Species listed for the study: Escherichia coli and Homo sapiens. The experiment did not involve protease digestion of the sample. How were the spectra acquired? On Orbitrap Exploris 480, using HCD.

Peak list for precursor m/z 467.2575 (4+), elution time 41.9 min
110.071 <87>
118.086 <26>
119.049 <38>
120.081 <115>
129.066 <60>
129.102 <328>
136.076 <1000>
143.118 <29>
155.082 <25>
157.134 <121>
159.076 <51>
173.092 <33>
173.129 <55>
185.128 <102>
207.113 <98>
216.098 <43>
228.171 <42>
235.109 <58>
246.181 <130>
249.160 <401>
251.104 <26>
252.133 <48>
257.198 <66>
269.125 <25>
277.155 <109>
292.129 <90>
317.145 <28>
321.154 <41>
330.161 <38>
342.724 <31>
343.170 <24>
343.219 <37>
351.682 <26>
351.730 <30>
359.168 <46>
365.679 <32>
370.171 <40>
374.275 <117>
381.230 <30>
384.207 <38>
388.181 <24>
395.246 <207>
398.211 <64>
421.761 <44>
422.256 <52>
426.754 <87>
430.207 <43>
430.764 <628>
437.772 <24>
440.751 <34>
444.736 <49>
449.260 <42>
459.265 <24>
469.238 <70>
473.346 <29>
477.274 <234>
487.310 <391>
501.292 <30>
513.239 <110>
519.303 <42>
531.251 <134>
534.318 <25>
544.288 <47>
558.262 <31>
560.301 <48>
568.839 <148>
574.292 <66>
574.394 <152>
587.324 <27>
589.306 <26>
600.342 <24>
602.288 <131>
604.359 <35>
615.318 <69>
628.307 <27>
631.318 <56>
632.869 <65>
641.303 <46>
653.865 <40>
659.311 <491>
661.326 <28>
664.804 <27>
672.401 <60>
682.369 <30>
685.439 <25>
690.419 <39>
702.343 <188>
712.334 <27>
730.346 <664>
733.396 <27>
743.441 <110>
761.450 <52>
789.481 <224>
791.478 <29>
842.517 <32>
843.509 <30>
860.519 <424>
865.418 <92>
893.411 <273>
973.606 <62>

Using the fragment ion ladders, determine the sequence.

In neutral form, the 4+ precursor at m/z 467.2575 has a mass of 1865.001 Da.

y ladder (C-terminus first), start = water + proton (19.018):
y1 118.086: +99.068 = V
y2 246.181: +128.095 = K
y3 374.275: +128.094 = K
y4 473.346: +99.071 = V
y5 574.394: +101.048 = T
y7 789.481: +215.087 = perhaps N + T, or Q + S (order unknown)
y8 860.519: +71.038 = A
y9 973.606: +113.087 = L/I
From: last y ion; to: whole peptide (MH+); difference: 892.40 = an unread stretch

b-ion ladder, read starting at the N-terminus, from a single proton (1.007):
b 359.168: +358.161 = an unread stretch
b 430.207: +71.039 = A
b 531.251: +101.044 = T
b 602.288: +71.037 = A
b 659.311: +57.023 = G
b 730.346: +71.035 = A
b 893.411: +163.065 = Y

The steps fix <358.161>ATAGAYLA<215.087>TVKKV, where a mass stands for residues that they leave open. L is written for L/I.

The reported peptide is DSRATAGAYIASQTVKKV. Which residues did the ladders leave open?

Gap 358.161 -> DSR (358.160)
Gap 215.087 -> SQ (215.091)
Its calculated mass is 1865.001 Da, and the precursor gives 1865.001.

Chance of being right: 99%
Ions assigned: y1 = 118.09 | y2 = 246.18 | y3 = 374.28 | y4 = 473.35 | y5 = 574.39 | y6++ = 351.73 | y7 = 789.48 | y7++ = 395.25 | y8 = 860.52 | y8++ = 430.76 | y9 = 973.61 | y9++ = 487.31 | y10++ = 568.84 | y11++ = 604.36 | y12++ = 632.87 | b3 = 359.17 | b4 = 430.21 | b5 = 531.25 | b6 = 602.29 | b7 = 659.31 | b7++ = 330.16 | b8 = 730.35 | b8++ = 365.68 | b9 = 893.41 | y2-H2O = 228.17 | y6-H2O++ = 342.72 | y6-NH3++ = 343.22 | y8-H2O = 842.52 | y8-NH3 = 843.51 | y8-H2O++ = 421.76 | y8-NH3++ = 422.26 | b5-H2O = 513.24 | b7-H2O = 641.30 | b7-H2O++ = 321.15 | b8-H2O = 712.33 | a6 = 574.29 | a7 = 631.32 | a9 = 865.42 | int AG = 129.07 | int AT-H2O = 155.08 | int IA-CO = 157.13 | int AS = 159.08 | int AT = 173.09 | int IA = 185.13 | int AY-CO = 207.11 | int SQ = 216.10 | int AY = 235.11 | int YI-CO = 249.16 | int KK = 257.20 | int YI = 277.16 | int GAY = 292.13 | int SQT = 317.15 | int ASQT = 388.18 | immonium Y = 136.08